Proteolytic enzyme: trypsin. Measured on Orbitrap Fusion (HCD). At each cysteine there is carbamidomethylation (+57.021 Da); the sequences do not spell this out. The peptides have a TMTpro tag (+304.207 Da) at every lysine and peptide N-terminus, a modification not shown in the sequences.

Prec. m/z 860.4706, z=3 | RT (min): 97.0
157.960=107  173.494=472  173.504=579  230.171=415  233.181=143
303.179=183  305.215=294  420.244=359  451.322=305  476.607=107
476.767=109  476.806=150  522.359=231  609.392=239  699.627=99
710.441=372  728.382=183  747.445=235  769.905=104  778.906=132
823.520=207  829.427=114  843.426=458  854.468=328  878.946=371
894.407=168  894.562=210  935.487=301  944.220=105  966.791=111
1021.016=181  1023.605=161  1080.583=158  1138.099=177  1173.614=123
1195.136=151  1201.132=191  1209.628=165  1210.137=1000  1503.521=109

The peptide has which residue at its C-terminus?
Lysine [K].

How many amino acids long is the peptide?
It has 15 residues.

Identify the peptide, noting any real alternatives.
DSQ[+0.9840]EEEKTEALTSAK
Probability: 90%

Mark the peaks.
| m/z | ion |
|---|---|
| 305.215 | intact tag |
| 420.244 | b(1) |
| 451.322 | y(1) |
| 522.359 | y(2) |
| 609.392 | y(3) |
| 710.441 | y(4) |
| 728.382 | b(7) 2+ |
| 769.905 | b(8)-H2O 2+ |
| 778.906 | b(8) 2+ |
| 823.520 | y(5) |
| 843.426 | b(9) 2+ |
| 854.468 | prec-H2O 3+ |
| 878.946 | b(10) 2+ |
| 894.407 | b(5) |
| 894.562 | y(6) |
| 935.487 | b(11) 2+ |
| 1021.016 | b(13)-NH3 2+ |
| 1023.605 | y(7) |
| 1080.583 | y(14) 2+ |

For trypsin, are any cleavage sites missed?
The missed-cleavage count is 1, with no cut after K7.

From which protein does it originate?
Gelsolin (Gsn, P13020), residues 712 to 726 (shared; other genes: 1).